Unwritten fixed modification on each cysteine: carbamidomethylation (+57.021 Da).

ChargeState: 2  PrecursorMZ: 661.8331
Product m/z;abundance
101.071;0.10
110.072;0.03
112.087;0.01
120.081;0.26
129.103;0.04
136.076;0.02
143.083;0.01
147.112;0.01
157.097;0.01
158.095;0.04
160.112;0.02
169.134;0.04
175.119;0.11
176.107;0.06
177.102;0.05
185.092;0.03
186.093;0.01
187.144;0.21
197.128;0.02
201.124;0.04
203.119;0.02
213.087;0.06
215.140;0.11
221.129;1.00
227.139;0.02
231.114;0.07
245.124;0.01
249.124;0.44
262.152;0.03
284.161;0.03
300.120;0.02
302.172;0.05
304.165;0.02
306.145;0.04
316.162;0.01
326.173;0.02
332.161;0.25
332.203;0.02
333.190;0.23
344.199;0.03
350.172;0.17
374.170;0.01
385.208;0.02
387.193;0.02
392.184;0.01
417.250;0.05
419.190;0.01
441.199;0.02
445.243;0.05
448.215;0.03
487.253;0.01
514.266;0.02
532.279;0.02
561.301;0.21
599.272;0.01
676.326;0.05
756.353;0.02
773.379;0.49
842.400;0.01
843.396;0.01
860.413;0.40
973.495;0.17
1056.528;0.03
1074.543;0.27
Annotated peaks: {"y(1)": 175.119, "y(2)": 262.152, "y(3)": 333.190, "y(4)": 448.215, "y(5)": 561.301, "y(6)": 676.326, "y(7)": 773.379, "y(7) 2+": 387.193, "y(8)": 860.413, "y(9)": 973.495, "y(9) 2+": 487.253, "y(10)": 1074.543, "b(2)": 249.124, "b(3)": 350.172, "y(2)-NH3": 245.124, "y(3)-NH3": 316.162, "y(7)-NH3": 756.353, "y(8)-H2O": 842.400, "y(10)-H2O": 1056.528, "b(2)-H2O": 231.114, "b(3)-H2O": 332.161, "b(4)-H2O": 445.243, "b(5)-H2O": 532.279, "a(2)": 221.129, "int. SP-CO": 157.097, "int. SP": 185.092, "int. TL-CO": 187.144, "int. TL-H2O": 197.128, "int. LS": 201.124, "int. PD": 213.087, "int. TL": 215.140, "int. TLS-H2O": 284.161, "int. SPD": 300.120, "int. TLS": 302.172, "int. PDL": 326.173, "int. PDLD": 441.199, "int. PDLDAS": 599.272, "immonium R-NH3": 112.087, "immonium F": 120.081, "y(8)-H2O isotope": 843.396}
Peptide matches:
1. TFTLSPDLDASR [0.99]
PTMs: none
Share of listed intensity explained: 88%
Backbone bonds with an ion: 10 of 11
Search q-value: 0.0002
Protein: Hsp20/alpha crystallin family protein (ibpA2, Q0KBR2)
Protein positions: 100-111
Species: Cupriavidus necator
Measured neutral mass: 1321.652 Da

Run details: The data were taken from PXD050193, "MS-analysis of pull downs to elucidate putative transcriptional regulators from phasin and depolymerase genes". Origin (species): Cupriavidus necator H16. Experimental condition: strain: Re2058/pCB113 (derived from H16); material: promoter pull-down eluate from crude protein extract; medium: mineral salts medium with canola oil and urea; treatment: promoter DNA pull-down. Digestion was done with trypsin. Acquired on Q Exactive HF. Peaks come from MaxQuant's processed lists, in which most multiply charged fragments are given as 1+.